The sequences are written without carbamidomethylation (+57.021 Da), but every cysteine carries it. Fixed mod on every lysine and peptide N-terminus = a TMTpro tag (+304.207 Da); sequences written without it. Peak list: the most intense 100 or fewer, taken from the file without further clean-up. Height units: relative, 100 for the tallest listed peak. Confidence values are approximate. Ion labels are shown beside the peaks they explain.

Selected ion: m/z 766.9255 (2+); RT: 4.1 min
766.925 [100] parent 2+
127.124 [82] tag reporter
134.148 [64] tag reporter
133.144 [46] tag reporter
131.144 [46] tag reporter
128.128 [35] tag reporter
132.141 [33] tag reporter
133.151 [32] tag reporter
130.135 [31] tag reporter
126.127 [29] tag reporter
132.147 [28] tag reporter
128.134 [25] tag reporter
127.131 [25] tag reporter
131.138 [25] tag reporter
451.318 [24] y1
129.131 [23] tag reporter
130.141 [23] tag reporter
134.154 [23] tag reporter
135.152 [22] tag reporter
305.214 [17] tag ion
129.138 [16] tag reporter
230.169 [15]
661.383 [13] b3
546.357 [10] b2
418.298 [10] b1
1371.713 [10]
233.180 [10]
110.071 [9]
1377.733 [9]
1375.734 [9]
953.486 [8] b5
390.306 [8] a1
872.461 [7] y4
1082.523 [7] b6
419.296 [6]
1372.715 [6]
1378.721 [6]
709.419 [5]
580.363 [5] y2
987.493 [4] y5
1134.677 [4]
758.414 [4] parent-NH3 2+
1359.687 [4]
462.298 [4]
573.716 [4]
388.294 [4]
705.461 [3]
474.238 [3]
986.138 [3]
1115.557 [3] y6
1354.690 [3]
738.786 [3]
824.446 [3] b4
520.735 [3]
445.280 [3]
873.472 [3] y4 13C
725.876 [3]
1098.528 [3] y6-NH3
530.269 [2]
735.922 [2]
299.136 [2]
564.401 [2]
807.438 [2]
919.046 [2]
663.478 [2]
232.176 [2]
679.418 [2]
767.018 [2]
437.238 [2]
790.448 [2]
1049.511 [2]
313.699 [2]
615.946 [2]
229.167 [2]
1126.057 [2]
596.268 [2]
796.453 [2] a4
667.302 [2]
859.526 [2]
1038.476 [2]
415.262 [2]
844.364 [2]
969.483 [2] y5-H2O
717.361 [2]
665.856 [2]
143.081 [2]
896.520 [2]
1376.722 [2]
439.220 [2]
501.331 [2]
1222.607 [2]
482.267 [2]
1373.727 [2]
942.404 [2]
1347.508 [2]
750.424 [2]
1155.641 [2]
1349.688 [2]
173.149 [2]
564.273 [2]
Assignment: LQDYEEK 99%
Modified residues: only the fixed ones
Error: -1.0 ppm
Bond coverage: 6 of 6
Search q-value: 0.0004
Protein match: Ezrin (EZR, P15311)
Location: 351-357
Species: Homo sapiens
Observed mass: 1531.836 Da
Residues whose order the peaks leave open: none

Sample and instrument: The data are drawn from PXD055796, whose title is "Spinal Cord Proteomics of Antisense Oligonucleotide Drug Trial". Taxon: Homo sapiens. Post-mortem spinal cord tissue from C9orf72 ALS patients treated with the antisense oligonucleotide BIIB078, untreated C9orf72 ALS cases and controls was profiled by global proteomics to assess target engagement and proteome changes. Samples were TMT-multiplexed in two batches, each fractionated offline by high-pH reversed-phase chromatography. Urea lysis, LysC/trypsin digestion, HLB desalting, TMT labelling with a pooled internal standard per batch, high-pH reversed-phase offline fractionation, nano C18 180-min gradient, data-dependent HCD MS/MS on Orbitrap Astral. Sample conditions: run type: fraction series; material: spinal cord tissue; extract: high-pH reversed-phase peptide fraction; fraction: 58. Proteins were proteolysed with trypsin. These are HCD spectra acquired on Orbitrap Astral.